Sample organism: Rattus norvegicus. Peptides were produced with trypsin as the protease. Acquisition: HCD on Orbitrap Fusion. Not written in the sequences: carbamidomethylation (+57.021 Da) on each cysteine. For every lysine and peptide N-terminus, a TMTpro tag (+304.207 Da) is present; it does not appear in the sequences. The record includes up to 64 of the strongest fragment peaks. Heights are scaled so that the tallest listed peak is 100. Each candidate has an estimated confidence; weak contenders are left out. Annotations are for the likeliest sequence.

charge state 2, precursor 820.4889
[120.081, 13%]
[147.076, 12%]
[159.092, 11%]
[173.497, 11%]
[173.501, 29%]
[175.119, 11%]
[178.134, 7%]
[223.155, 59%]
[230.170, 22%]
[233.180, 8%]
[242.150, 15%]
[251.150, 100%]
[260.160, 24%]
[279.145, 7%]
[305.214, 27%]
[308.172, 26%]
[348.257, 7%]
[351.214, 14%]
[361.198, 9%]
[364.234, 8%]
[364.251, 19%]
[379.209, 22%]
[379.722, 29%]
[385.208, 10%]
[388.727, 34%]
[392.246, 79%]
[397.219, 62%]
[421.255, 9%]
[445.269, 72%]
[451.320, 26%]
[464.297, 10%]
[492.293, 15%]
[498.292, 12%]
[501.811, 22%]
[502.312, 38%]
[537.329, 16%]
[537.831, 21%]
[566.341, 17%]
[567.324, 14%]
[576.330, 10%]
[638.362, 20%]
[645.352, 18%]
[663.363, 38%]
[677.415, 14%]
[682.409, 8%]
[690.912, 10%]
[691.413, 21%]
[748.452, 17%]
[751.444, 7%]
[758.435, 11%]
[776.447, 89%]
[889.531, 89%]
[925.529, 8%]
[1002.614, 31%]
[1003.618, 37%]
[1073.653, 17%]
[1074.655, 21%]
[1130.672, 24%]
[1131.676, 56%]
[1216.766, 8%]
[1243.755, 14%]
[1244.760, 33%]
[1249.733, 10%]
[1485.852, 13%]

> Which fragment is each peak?
147.076 is y_1 +Q; 260.160 is y_2 +L; 397.219 is y_3 +H; 567.324 is y_5 +GL; 638.362 is y_6 +A; 751.444 is y_7 +I; 392.246 is b_1 +S; 576.330 is b_3 +PS; 663.363 is b_4 +S; 776.447 is b_5 +L; 889.531 is b_6 +L; 1002.614 is b_7 +I; 1073.653 is b_8 +A; 1130.672 is b_9 +G; 1243.755 is b_10 +L; 690.912 is b_11²⁺ +H; 242.150 is y_2-H2O; 379.209 is y_3-H2O; 492.293 is y_4-H2O; 645.352 is b_4-H2O; 758.435 is b_5-H2O; 364.251 is a_1; 748.452 is a_5; 308.172 is GLH internal; 364.234 is LHL internal; 385.208 is PSSL internal; 421.255 is GLHL internal; 498.292 is PSSLL internal; 305.214 is cleaved tag; 1003.618 is b_7 13C; 1074.655 is b_8 13C

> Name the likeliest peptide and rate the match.
SPSSLLIAGLHLQ, probability 99%

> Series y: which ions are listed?
y1, y2, y3, y5, y6 and y7.

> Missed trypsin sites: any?
No missed sites.

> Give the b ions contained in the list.
b1, b3, b4, b5, b6, b7, b8, b9, b10 and b11.

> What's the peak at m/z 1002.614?
The ion b_7 accounts for m/z 1002.614: the first 7 residues (SPSSLLI), charge 1+.